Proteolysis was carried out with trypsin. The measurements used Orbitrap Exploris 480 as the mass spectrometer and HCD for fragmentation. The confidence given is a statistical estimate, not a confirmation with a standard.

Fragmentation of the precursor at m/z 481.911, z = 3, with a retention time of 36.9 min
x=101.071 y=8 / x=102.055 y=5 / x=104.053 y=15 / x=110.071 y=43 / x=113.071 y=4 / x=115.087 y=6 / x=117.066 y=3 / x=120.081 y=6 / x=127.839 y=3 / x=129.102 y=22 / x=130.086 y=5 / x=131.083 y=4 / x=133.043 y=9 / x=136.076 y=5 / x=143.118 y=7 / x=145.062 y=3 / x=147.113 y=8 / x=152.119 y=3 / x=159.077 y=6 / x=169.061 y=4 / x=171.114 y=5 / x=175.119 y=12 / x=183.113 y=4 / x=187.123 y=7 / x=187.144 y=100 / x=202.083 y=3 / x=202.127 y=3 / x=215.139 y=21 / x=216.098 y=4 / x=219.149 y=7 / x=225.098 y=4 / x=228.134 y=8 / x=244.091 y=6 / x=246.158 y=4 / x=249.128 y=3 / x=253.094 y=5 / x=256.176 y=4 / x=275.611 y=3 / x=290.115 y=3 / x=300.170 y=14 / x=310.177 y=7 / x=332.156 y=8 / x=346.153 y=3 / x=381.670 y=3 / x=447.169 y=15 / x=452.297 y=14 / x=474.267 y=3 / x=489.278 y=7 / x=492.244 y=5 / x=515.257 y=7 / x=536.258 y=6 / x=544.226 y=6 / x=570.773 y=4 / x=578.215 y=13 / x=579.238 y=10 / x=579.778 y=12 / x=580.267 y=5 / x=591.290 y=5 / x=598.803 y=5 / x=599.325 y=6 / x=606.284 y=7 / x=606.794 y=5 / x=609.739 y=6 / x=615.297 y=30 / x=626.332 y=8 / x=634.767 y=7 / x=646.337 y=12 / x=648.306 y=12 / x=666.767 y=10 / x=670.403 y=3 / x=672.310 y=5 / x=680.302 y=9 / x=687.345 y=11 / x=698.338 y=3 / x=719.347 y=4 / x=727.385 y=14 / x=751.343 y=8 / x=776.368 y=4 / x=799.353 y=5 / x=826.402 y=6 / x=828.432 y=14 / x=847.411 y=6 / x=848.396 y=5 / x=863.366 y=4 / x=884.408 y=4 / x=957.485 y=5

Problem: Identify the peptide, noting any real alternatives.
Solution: TLASNETTHNSIR
Match confidence: 99%

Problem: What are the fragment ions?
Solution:
mz,ion
175.119,y1
489.278,y4
626.332,y5
727.385,y6
828.432,y7
957.485,y8
536.258,y9²⁺
579.778,y10²⁺
615.297,y11²⁺
215.139,b2
570.773,y10-H2O²⁺
187.144,a2
102.055,imm. E
110.071,imm. H

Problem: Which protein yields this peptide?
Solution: Porin (ropA3, Q1M611, Rhizobium johnstonii), residues 149 to 161 (shared; other genes: 12).

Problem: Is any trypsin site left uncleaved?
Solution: No missed sites.

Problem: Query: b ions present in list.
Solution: b2.